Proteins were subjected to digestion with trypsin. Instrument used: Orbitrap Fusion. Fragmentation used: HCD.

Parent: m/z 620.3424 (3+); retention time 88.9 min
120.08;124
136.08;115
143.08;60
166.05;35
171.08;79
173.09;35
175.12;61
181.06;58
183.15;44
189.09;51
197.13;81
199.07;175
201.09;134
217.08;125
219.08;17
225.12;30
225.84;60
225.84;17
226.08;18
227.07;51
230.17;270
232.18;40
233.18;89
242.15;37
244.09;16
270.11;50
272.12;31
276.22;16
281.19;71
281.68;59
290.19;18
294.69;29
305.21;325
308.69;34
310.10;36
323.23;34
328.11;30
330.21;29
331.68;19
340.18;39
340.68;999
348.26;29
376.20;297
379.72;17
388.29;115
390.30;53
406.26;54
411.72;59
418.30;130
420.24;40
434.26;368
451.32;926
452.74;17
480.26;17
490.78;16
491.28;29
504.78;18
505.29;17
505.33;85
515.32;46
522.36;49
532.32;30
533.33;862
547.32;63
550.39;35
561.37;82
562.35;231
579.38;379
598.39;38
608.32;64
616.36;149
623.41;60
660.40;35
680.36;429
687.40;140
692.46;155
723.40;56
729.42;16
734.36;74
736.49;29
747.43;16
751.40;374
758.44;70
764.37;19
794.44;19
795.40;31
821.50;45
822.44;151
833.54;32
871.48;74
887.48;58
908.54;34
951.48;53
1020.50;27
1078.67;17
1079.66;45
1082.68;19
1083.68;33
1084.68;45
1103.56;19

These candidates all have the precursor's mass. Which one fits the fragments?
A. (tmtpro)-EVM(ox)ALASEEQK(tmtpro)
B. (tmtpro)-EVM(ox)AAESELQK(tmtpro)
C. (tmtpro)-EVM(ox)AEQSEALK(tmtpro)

Option B: (tmtpro)-EVM(ox)AAESELQK(tmtpro). Match counts for b and y ions: 7 for A, 12 for B and 5 for C.

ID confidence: near certain, 99%
Peaks accounted for: internal-AA (143.08) | internal-AE-CO (173.09) | internal-ES-CO (189.09) | internal-ES-H2O (199.07) | internal-AE (201.09) | internal-ES (217.08) | internal-M(ox)A (219.08) | internal-LQ (242.15) | internal-AAE (272.12) | y2-NH3++ (281.68) | y2++ (290.19) | tag ion (305.21) | a1 (406.26) | b1 (434.26) | y1 (451.32) | a2 (505.33) | b2-H2O (515.32) | b2 (533.33) | y2-H2O (561.37) | y2-NH3 (562.35) | y2 (579.38) | b3-CH4SO (616.36) | b3 (680.36) | b4-CH4SO (687.40) | y3 (692.46) | a4 (723.40) | b4 (751.40) | b5-CH4SO (758.44) | a5 (794.44) | y4 (821.50) | b5 (822.44) | b6-CH4SO (887.48) | y5 (908.54) | b6 (951.48) | b7-H2O (1020.50) | b8-CH4SO (1103.56)